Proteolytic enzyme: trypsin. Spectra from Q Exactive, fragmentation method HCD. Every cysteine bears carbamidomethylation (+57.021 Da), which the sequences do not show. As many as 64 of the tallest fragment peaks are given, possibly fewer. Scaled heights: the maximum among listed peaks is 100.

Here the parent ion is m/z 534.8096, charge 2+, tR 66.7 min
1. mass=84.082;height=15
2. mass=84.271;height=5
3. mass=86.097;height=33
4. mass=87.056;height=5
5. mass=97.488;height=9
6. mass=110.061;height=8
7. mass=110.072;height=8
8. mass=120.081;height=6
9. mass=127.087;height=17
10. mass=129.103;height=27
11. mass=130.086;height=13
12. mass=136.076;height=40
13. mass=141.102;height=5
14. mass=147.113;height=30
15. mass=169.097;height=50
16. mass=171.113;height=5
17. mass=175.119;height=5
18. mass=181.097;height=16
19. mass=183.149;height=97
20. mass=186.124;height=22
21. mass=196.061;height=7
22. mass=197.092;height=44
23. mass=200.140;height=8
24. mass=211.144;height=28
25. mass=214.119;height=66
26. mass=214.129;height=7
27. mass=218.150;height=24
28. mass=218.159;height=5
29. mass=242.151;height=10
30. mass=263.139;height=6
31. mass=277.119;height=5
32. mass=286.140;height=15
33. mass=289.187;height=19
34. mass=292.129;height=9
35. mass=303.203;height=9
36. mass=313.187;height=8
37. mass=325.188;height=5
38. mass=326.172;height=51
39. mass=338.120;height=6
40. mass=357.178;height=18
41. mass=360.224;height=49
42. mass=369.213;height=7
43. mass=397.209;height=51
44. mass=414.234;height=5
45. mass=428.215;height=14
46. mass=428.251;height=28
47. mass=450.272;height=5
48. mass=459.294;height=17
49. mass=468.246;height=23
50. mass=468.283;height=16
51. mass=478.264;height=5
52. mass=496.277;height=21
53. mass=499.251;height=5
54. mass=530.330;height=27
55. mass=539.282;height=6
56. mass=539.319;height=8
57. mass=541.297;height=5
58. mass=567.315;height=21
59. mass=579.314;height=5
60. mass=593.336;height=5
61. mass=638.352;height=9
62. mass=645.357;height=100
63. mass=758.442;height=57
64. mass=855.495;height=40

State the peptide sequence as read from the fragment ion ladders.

The precursor ion at m/z 534.8096 carries charge 2+, so its neutral mass is 1067.605 Da.

y series, read from the C-terminus, starting from water plus a proton (19.018):
y1 147.113: +128.095 = K
y2 218.150: +71.037 = A
y3 289.187: +71.037 = A
y4 360.224: +71.037 = A
y5 459.294: +99.070 = V
y6 530.330: +71.036 = A
y7 645.357: +115.027 = D
y8 758.442: +113.085 = L/I
y9 855.495: +97.053 = P
What remains between the final y ion and the whole peptide (MH+)? 213.12 = a gap, perhaps G + R, or N + V

We read the b series from the N-terminus, starting from a proton (1.007):
b2 214.119: +213.112 = a gap, perhaps G + R, or N + V
b? 539.282: +325.163 = a stretch that the mass alone does not identify

Reading, N- to C-terminus: [gap 213.112]PLDAVAAAK (unresolved stretches are given as masses). L is written for L/I.

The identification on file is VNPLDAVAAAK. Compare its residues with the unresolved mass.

VN accounts for the 213.112 gap (calc. 213.111).
Total: 1067.598 Da calculated, 1067.605 Da from the precursor.

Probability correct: 99%
Interpreted peaks: 84.082 (K-NH3 immonium) | 86.097 (L/I immonium) | 87.056 (N immonium) | 129.103 (y1-H2O+) | 130.086 (y1-NH3+) | 147.113 (y1+) | 171.113 (AV internal) | 183.149 (PL-CO internal) | 186.124 (a2+) | 197.092 (b2-NH3+) | 200.140 (y2-H2O+) | 211.144 (PL internal) | 214.119 (b2+) | 218.150 (y2+) | 242.151 (AVA internal) | 286.140 (DAV internal) | 289.187 (y3+) | 313.187 (AVAA internal) | 325.188 (NPL internal) | 326.172 (PLD internal) | 357.178 (DAVA internal) | 360.224 (y4+) | 397.209 (PLDA internal) | 428.251 (y9++) | 459.294 (y5+) | 496.277 (PLDAV internal) | 530.330 (y6+) | 539.282 (b5+) | 567.315 (PLDAVA internal) | 645.357 (y7+) | 758.442 (y8+) | 855.495 (y9+)